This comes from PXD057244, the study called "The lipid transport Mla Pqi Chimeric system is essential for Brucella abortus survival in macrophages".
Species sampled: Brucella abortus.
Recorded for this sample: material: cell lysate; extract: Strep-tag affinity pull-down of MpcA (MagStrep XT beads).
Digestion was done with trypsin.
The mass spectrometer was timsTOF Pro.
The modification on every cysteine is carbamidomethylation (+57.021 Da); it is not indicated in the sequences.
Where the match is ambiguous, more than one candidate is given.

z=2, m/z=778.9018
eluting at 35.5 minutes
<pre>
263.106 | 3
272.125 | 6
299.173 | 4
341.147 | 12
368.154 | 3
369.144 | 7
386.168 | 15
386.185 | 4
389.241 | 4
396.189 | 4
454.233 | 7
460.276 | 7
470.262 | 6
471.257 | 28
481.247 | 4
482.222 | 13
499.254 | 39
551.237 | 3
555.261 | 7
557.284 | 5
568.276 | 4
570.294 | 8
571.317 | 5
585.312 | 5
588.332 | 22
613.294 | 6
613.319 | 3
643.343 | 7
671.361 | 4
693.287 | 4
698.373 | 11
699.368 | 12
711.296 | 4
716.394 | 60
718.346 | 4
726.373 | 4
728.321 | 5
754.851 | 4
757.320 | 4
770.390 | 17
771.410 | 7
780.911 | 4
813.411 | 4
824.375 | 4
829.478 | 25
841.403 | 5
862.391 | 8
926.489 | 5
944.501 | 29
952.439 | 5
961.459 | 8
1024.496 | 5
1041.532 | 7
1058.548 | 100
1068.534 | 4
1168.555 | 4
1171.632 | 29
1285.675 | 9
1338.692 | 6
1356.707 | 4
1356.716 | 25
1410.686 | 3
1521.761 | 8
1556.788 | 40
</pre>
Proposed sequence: AEANINDIQQALEK
Estimated probability: 99%
Other candidates: n/a
Chemical formula: C65H109N19O25
Explained intensity: 78%
Backbone bonds with an ion: 11 of 13
Source protein: DUF883 domain-containing protein (BruAb1_1188, Q57CV8)
Organism: Brucella abortus
Measured neutral mass: 1555.789 Da
Residues the ladder does not order: A1-E2, L12-E13
Fragment ions:
389.241  y_3
460.276  y_4
588.332  y_5
716.394  y_6
829.478  y_7
944.501  y_8
1058.548  y_9
1171.632  y_10
1285.675  y_11
643.343  y_11++
1356.716  y_12
272.125  b_3
386.168  b_4
499.254  b_5
613.294  b_6
728.321  b_7
841.403  b_8
1168.555  b_11
1410.686  b_13
699.368  y_6-NH3
926.489  y_8-H2O
1041.532  y_9-NH3
1338.692  y_12-H2O
368.154  b_4-H2O
369.144  b_4-NH3
482.222  b_5-NH3
711.296  b_7-NH3
824.375  b_8-NH3
952.439  b_9-NH3
471.257  a_5
813.411  a_8
770.390  precursor-NH3++
1556.788  precursor
299.173  int(ANI)